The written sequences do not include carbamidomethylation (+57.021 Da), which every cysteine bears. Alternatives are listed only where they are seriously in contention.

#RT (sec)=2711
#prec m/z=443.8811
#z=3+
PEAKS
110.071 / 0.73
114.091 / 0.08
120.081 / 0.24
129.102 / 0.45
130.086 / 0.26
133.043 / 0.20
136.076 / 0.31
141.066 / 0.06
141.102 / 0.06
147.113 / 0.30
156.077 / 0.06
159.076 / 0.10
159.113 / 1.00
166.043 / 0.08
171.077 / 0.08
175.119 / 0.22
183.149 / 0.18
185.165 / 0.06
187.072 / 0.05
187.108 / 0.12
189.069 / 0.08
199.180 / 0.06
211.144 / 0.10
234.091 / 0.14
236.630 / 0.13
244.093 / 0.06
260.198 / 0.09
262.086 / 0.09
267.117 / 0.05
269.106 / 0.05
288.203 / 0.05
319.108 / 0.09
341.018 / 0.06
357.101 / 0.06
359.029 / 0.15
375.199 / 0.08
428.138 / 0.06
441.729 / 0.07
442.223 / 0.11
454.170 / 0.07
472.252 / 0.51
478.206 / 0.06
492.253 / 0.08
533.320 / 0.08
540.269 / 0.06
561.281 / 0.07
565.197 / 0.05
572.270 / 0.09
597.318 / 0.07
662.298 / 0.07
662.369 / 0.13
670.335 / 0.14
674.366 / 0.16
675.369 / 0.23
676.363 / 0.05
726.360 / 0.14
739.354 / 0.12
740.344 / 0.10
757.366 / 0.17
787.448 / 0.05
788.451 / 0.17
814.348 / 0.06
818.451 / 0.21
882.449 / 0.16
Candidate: SVCTGVEM[Oxidation]FRK (confidence 99%)
Modifications: oxidation on M8
Formula: C55H92N16O18S2
Calculated monoisotopic mass: 1328.6217 Da
Backbone bonds with an ion: 6 of 10
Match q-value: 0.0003
Source protein: Elongation factor Tu (tuf, A0A857DGL7)
Residues: 260-270
Annotated peaks: 120.081: imm(F) | 129.102: y1-H2O | 130.086: y1-NH3 | 133.043: imm(C(cam)) | 147.113: y1 | 159.113: a2 | 187.108: b2 | 319.108: int. CTG | 441.729: y7++ | 492.253: y8++ | 533.320: y4-CH4SO | 540.269: y9-CH4SO++ | 572.270: y9++ | 597.318: y4 | 726.360: y5 | 818.451: y7-CH4SO | 882.449: y7

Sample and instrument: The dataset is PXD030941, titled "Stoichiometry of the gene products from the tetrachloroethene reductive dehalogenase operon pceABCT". Taxon: Dehalobacter restrictus. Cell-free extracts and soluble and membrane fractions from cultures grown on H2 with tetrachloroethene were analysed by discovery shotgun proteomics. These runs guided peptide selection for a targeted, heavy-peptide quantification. Cleaved with trypsin. Spectra from Orbitrap Exploris 480, fragmentation method HCD.